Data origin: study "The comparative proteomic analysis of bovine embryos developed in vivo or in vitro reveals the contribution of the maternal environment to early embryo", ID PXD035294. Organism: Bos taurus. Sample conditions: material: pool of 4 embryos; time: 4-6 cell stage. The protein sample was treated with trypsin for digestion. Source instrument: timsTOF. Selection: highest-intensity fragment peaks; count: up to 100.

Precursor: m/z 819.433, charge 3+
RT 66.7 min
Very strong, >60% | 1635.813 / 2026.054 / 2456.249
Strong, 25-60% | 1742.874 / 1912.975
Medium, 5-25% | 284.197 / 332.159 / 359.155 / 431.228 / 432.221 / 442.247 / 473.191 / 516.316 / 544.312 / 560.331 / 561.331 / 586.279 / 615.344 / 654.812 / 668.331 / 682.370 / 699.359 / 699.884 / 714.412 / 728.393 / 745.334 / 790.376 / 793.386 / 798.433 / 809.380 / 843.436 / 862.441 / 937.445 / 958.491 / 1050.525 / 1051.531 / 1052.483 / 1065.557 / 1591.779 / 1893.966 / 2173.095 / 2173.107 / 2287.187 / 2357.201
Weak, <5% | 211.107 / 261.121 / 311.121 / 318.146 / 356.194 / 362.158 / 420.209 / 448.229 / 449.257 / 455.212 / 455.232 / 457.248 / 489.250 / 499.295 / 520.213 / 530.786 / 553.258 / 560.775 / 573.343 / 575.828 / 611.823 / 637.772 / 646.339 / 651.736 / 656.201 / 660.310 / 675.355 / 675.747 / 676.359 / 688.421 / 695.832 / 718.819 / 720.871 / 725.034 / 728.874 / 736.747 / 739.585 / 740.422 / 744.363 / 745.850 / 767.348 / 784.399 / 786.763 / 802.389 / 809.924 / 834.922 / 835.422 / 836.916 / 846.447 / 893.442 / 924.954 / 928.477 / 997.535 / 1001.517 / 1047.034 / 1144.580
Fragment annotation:
mz,ion
668.33,y(6)+
448.23,y(8)++ +VQ
1065.56,y(10)+ +GL
699.88,y(13)++ +PHV
728.39,y(14)++ +G
843.44,y(16)++ +TE
1742.87,y(17)+ +G
928.48,y(18)++ +I
1912.98,y(19)+ +G
2026.05,y(20)+ +L
2173.11,y(21)+ +M(+15.99)
725.03,y(21)+++
2357.20,y(23)+ +AL
284.20,b(3)+ +VAL
431.23,b(4)+ +M(+15.99)
544.31,b(5)+ +L
714.41,b(7)+ +GI
1001.52,b(10)+ +GTE
784.40,y(15)-NH3++
834.92,y(16)-NH3++
516.32,a(5)+
318.15,int(M(+15.99)LG)
332.16,int(ALM(+15.99))
835.42,y(16)-NH3++ isotope
Peptide matches:
#1 VALM(+15.99)LGIGTEGPHVGLVQASEHPK (99%)
Chemical formula: C108H178N30O33S
Calculated mass: 2455.2893 Da
Share of listed intensity explained: 34%
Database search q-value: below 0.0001
Protein match: Cochlin (COCH, Q5EA64)
Location: 191-214
Protein's organism: Bos taurus
Neutral mass: 2455.277 Da
Order not shown by the fragments: A2-L3, T9-E10, P12-V14, G15-L16, V17-Q18, A19-K24